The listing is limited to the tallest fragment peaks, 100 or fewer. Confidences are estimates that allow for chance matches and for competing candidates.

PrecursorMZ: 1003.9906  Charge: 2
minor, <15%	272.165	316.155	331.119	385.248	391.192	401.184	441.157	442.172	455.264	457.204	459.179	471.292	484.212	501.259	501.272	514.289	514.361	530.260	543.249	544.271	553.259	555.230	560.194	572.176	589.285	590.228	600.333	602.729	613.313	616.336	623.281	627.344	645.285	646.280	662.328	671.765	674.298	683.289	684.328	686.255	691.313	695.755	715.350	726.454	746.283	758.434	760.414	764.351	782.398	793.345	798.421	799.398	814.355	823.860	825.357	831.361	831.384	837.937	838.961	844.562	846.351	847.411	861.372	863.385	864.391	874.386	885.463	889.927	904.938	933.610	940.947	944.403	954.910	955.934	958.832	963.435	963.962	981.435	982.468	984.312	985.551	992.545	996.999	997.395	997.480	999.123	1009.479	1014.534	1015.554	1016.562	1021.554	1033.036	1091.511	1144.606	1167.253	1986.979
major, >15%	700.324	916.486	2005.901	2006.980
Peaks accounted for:
y2: 272.165
y3: 385.248
b5: 459.179
y4: 514.289
b7-NH3: 683.289
b7: 700.324
y6: 758.434
b8-NH3: 846.351
b8: 863.385
y8: 916.486
y9: 1015.554
b10: 1091.511
y10: 1144.606
precursor: 2006.980
Suggested sequence: [+57.0215]-AAGSDLQYEVGTMIEIPR - unlikely
Neutral mass: 2005.967 Da

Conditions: Proteins were digested with trypsin.